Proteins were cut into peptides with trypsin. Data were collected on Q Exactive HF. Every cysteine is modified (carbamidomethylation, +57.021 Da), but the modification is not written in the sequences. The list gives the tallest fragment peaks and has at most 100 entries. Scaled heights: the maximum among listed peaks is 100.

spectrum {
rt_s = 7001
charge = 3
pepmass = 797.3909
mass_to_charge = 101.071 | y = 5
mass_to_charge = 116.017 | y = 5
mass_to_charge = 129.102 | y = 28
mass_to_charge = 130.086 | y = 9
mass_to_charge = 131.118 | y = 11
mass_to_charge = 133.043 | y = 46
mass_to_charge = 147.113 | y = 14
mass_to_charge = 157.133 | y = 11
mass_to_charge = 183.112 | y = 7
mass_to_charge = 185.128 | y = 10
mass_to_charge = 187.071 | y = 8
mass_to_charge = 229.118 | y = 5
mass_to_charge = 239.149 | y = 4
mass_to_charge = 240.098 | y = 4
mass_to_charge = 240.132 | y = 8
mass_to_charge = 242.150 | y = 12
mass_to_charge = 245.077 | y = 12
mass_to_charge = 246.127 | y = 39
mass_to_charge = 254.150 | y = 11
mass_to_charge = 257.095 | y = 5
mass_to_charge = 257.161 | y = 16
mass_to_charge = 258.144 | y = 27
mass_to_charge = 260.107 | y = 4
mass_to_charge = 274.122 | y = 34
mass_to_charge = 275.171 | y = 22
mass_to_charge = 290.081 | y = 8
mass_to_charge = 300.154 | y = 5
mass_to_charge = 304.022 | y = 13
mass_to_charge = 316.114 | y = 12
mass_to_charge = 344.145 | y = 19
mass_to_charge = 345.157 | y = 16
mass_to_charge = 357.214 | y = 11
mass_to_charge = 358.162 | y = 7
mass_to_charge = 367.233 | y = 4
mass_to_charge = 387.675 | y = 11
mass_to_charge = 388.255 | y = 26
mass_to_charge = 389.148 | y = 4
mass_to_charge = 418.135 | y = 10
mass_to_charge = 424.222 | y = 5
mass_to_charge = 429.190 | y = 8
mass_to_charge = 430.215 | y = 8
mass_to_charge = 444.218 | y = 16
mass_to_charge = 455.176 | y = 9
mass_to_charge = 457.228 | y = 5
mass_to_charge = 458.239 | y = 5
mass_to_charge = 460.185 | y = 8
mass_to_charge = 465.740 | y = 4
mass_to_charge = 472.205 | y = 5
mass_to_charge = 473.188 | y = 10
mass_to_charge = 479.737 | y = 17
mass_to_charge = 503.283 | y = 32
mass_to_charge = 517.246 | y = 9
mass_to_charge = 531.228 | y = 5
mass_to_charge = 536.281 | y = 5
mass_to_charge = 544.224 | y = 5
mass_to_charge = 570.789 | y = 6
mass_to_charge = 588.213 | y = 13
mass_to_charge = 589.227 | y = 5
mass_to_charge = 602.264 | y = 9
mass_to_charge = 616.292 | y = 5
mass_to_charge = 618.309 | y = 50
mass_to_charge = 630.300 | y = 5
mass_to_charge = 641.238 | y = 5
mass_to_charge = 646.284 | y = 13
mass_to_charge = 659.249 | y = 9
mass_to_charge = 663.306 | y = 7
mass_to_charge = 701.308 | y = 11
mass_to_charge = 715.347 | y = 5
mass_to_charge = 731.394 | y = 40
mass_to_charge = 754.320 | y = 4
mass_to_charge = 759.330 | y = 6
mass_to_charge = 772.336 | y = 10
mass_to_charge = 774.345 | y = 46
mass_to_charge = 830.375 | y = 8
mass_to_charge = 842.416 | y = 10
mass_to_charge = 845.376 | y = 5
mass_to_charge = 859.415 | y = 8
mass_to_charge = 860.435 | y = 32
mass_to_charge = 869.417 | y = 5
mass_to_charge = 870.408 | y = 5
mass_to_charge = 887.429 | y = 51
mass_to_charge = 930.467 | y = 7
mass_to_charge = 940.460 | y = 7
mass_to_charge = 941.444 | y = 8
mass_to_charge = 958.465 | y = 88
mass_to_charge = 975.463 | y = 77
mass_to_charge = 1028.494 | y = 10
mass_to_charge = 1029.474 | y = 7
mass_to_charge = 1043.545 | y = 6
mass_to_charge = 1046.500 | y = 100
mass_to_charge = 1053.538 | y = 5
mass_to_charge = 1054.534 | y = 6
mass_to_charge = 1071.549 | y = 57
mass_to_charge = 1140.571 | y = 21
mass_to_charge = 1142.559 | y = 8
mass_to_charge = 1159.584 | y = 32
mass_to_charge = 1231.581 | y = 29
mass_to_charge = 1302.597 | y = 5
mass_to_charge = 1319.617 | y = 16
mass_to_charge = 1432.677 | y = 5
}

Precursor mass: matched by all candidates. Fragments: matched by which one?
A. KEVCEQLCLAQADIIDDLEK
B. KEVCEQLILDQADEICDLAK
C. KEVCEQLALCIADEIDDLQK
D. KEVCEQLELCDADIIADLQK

C, that is, KEVCEQLALCIADEIDDLQK. b and y ions with a match: 12 for A, 9 for B, 25 for C and 12 for D.

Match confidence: high, 99%
Fragment ions: {"imm Q": 101.07, "y1-H2O": 129.10, "y1-NH3": 130.09, "imm C(cam)": 133.04, "y1": 147.11, "internal LA-CO": 157.13, "internal LA": 185.13, "internal AD": 187.07, "internal EV": 229.12, "b2-H2O": 240.13, "internal QL": 242.15, "internal DE": 245.08, "internal LC-CO": 246.13, "y2-H2O": 257.16, "b2": 258.14, "internal VC": 260.11, "internal LC": 274.12, "y2": 275.17, "internal CE": 290.08, "internal IAD": 300.15, "internal ADE": 316.11, "internal IDD": 344.15, "internal ALC": 345.16, "b3": 357.21, "internal DEI": 358.16, "b6 2+": 387.68, "y3": 388.26, "internal EVC": 389.15, "b7 2+": 444.22, "internal IDDL": 457.23, "internal CIAD": 460.19, "internal DDLQ": 472.21, "internal DEID": 473.19, "b8 2+": 479.74, "y4": 503.28, "b4": 517.25, "b9 2+": 536.28, "b10 2+": 616.29, "y5": 618.31, "b5": 646.28, "y6": 731.39, "b6": 774.35, "y7": 860.44, "b7-H2O": 869.42, "b7-NH3": 870.41, "b7": 887.43, "a8": 930.47, "b8-H2O": 940.46, "b8-NH3": 941.44, "b8": 958.47, "y8": 975.46, "y9-H2O": 1028.49, "y9-NH3": 1029.47, "y9": 1046.50, "b9-H2O": 1053.54, "b9-H2O M+1": 1054.53, "b9": 1071.55, "y10-NH3": 1142.56, "y10": 1159.58, "b10": 1231.58, "y11-NH3": 1302.60, "y11": 1319.62}